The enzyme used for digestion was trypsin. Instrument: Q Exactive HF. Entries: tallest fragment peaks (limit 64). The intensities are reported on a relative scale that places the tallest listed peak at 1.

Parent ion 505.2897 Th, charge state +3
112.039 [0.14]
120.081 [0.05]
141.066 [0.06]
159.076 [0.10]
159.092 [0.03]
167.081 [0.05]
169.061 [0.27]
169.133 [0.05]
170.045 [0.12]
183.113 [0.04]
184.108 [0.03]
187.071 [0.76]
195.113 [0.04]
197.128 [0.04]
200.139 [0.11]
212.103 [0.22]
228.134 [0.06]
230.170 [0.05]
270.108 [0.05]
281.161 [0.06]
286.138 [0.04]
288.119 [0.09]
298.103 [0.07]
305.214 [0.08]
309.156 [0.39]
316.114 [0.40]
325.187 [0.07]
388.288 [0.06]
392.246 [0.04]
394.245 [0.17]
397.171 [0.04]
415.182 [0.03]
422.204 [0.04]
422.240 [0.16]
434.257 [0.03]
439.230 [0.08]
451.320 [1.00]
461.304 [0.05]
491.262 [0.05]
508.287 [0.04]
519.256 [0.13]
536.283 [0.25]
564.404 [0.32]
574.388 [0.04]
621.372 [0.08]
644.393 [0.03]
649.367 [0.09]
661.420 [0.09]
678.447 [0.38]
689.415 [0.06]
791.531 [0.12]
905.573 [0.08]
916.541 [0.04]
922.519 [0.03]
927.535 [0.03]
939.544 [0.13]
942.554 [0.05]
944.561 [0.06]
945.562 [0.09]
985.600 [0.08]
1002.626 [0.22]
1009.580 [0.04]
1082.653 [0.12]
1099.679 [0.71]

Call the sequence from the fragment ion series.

The precursor m/z of 505.2897 at charge 3+ translates to a neutral mass of 1512.847 Da.

y ions, from the C-terminus, starting at water plus a proton (19.018):
y1 451.320: +432.302 = K(+304.21)
y2 564.404: +113.084 = L/I
y3 678.447: +114.043 = N
y4 791.531: +113.084 = L/I
y5 905.573: +114.042 = N
y6 1002.626: +97.053 = P
y7 1099.679: +97.053 = P
End of the y ladder to MH+: 414.18 = a stretch that the mass alone does not identify

b ladder (N-terminus first), start = proton (1.007):
b(n) 187.071: +186.064 = a gap that fits W, or A + D, or E + G (order open)
b(n) 316.114: +129.043 = E
b(n) 415.182: +99.068 = V

Putting the steps together: [gap 186.064]EVPPNLNLK(tmtpro). This is not a full sequence. Each L may be isoleucine.

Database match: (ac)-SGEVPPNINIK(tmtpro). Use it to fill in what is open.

186.064: (ac)-SG, 186.064 by calculation
Whole peptide: calculated 1512.847 Da, measured 1512.847.

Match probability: 0.99
Fragment matches: y1 = 451.320, y2 = 564.404, y3 = 678.447, y4 = 791.531, y5 = 905.573, y6 = 1002.626, y7 = 1099.679, b2 = 187.071, b3 = 316.114, b4 = 415.182, y3-NH3 = 661.420, y6-NH3 = 985.600, y7-NH3 = 1082.653, b2-H2O = 169.061, b3-H2O = 298.103, b4-H2O = 397.171, a2 = 159.076, a3 = 288.119, VP-CO internal = 169.133, PN-CO internal = 184.108, PP internal = 195.113, VP internal = 197.128, NI-CO internal = 200.139, PN internal = 212.103, NI internal = 228.134, GEV internal = 286.138, PPN internal = 309.156, PNI internal = 325.187, PPNI internal = 422.240, PNIN internal = 439.230, PPNIN internal = 536.283, PPNINI internal = 649.367, cleaved tag = 305.214